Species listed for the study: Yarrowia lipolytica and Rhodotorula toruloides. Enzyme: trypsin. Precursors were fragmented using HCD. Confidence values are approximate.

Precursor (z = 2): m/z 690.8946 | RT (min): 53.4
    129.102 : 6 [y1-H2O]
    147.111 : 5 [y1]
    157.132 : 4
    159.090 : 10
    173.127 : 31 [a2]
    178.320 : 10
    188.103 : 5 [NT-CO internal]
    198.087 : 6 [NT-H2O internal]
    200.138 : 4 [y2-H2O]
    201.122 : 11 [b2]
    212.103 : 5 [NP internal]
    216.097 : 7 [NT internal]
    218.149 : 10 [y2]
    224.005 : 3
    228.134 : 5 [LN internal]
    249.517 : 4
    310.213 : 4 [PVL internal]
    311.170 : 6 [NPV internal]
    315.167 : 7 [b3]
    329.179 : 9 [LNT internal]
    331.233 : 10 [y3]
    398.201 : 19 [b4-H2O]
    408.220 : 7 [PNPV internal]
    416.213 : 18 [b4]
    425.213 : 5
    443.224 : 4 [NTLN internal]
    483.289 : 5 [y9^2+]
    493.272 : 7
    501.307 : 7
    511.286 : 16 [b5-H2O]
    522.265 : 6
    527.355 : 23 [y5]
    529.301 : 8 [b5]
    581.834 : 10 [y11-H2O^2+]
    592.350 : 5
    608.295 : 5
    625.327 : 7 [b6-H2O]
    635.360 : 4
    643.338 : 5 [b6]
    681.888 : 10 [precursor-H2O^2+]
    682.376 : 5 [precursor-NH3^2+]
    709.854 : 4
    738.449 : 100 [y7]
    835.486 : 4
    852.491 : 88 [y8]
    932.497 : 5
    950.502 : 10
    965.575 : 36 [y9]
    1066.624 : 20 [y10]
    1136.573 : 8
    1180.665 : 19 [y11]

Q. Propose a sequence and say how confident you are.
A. SLNTLNPNPVLAK [confident, 99%]

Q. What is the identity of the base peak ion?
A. The m/z 738.449 peak is y7, meaning the last 7 residues (PNPVLAK), charge 1+.

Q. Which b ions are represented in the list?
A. b2, b3, b4, b5 and b6.

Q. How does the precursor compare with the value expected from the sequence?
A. Since the calculated m/z is 690.8959, the error works out to -1.9 ppm.

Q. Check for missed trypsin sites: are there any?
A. There are none.